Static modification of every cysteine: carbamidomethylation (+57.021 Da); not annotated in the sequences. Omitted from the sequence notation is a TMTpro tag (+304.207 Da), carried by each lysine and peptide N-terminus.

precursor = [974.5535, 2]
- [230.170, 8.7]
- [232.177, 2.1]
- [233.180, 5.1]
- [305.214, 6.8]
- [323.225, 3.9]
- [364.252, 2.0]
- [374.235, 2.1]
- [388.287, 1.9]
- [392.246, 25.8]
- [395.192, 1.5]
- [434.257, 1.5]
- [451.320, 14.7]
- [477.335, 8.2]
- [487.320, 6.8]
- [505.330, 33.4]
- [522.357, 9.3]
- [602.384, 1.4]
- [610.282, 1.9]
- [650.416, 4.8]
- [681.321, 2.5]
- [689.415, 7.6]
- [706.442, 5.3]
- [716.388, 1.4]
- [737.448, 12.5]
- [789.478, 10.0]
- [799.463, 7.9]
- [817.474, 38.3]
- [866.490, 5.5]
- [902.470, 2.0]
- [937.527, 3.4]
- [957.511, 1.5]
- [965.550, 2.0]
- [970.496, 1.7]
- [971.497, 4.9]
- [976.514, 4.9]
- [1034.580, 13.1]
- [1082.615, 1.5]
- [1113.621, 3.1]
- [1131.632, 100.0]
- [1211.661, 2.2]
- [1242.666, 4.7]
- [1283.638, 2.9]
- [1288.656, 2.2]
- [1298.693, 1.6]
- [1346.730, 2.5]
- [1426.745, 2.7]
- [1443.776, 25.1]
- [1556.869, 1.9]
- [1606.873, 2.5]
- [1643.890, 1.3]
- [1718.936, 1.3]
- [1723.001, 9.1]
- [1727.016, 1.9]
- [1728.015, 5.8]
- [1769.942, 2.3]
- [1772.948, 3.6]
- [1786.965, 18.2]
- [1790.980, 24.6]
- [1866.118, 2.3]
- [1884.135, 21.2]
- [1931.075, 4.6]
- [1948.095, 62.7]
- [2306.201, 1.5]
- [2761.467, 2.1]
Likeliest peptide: SLPSQPPAESQAK (secure, 99%)
Calculated monoisotopic mass: 1947.0922 Da
Precursor error: +0.1 ppm
Backbone bonds with an ion: 12 of 12
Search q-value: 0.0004
Protein: Chromatin target of PRMT1 protein isoform X1 (CHTOP, A0A9F2WKN2)
Species: Python bivittatus
Peak annotations: [(305.21, "whole tag"), (364.25, "a1"), (392.25, "b1"), (395.19, "int. PPAE"), (451.32, "y1"), (477.34, "a2"), (487.32, "b2-H2O"), (505.33, "b2"), (522.36, "y2"), (602.38, "b3"), (610.28, "int. PPAESQ"), (650.42, "y3"), (689.42, "b4"), (737.45, "y4"), (789.48, "a5"), (799.46, "b5-H2O"), (817.47, "b5"), (866.49, "y5"), (937.53, "y6"), (965.55, "p-H2O++"), (1034.58, "y7"), (1082.62, "b8"), (1113.62, "y8-H2O"), (1131.63, "y8"), (1211.66, "b9"), (1242.67, "y9-NH3"), (1298.69, "b10"), (1346.73, "y10"), (1426.75, "b11"), (1443.78, "y11"), (1556.87, "y12"), (1948.10, "p")]

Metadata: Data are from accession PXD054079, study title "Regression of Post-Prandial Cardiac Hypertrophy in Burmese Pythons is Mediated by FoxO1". The biological source of the sample is Python bivittatus. Conditions of this sample: material: heart ventricle tissue; mixed: pooled feeding timepoints (TMT multiplex). The enzyme used for digestion was trypsin. Instrument of acquisition: Q Exactive HF-X. Fragment m/z values are singly charged equivalents where a charge could be assigned, and as recorded otherwise.